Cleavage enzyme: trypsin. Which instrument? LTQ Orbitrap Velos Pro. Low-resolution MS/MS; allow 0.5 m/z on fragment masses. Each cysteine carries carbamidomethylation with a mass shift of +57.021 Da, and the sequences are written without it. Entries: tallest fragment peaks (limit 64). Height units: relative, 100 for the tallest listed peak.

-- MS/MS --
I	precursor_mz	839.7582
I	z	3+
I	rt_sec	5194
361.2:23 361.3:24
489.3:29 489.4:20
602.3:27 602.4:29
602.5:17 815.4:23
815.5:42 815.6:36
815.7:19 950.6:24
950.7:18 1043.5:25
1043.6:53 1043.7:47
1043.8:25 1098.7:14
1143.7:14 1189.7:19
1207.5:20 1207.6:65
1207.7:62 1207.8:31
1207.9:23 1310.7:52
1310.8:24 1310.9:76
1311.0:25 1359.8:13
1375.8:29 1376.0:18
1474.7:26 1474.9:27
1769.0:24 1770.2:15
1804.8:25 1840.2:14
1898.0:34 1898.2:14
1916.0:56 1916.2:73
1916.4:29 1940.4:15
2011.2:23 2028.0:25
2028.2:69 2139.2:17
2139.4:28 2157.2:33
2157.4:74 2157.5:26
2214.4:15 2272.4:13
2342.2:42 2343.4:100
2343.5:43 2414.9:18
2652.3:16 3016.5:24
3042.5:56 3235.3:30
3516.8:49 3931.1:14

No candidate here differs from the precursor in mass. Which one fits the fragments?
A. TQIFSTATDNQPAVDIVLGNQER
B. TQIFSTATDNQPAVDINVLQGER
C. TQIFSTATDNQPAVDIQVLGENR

TQIFSTATDNQPAVDINVLQGER (B). Totals of matched b and y ions: 11 for A, 16 for B and 10 for C.

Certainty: 99%
Assigned peaks: 361.3 y3; 489.3 y4; 602.4 y5; 815.5 y7; 1043.6 y9; 1098.7 b21-H2O++; 1189.7 b11-H2O; 1207.6 b11; 1310.9 y12; 1375.8 b13; 1474.9 b14; 1769.0 y16; 1770.2 y16 iso1; 1840.2 y17; 1898.0 b18-H2O; 1916.2 b18; 2011.2 b19-H2O or y19-NH3; 2028.2 y19; 2139.2 b20-H2O; 2157.4 b20; 2214.4 b21; 2343.4 b22